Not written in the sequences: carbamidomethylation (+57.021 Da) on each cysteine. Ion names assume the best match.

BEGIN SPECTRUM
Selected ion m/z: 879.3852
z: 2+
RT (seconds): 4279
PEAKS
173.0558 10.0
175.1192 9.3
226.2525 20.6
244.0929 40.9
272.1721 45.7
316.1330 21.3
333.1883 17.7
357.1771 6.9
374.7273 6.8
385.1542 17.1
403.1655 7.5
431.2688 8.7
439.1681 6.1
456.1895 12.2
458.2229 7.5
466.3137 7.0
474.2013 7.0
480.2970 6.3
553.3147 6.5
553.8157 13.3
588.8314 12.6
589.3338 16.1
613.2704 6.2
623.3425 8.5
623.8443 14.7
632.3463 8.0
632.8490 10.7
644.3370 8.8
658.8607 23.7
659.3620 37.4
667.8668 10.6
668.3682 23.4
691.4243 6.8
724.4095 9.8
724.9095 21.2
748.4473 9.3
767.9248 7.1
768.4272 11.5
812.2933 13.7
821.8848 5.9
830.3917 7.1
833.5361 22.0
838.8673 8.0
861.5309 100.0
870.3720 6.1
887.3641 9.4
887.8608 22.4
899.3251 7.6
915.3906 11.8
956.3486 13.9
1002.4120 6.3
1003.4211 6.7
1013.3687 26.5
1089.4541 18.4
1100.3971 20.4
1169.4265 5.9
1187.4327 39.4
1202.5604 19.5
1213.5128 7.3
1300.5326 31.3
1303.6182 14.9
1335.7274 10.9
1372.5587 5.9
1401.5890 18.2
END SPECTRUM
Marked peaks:
  244.09 b3
  1300.53 y11
  1202.56 y11-H3PO4
  1401.59 y12
  333.19 y3
  1303.62 y12-H3PO4
  173.06 b2
  175.12 y1
  644.34 y6-H3PO4
  458.22 b5
  1213.51 y10
  830.39 precursor-H3PO4++
  357.18 b4
  613.27 y5
  870.37 precursor-H2O++
Possible peptides: {"DGALTSNDELES[+79.9663]ISAR": 0.95}
Modifications: phosphorylation on S12
Elemental formula: C67H113N20O33P
Theoretical neutral mass: 1756.7517 Da
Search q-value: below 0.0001
Neutral mass: 1756.756 Da
Order not fixed by the main ion series: D1-G2, N7-E11, S12-I13, S14-A15

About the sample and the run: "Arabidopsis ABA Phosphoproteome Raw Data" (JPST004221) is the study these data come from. The sample was obtained from Arabidopsis thaliana. The study tracks how the Arabidopsis phosphoproteome responds to abscisic acid over time in shoots and roots. Two-week-old wild-type Col-0 seedlings were treated with 50 µM ABA for 0, 15, 30 and 90 min, with three independent biological replicates per condition. The sample: strain: Col-0; genotype: wild type; material: root; treatment: abscisic acid (ABA); dose: 50 µM; time: 0 min; extract: phosphopeptide enrichment (HAMMOC). The peptides come from proteins digested with trypsin. The mass spectrometer used was Q Exactive, with HCD as the fragmentation method.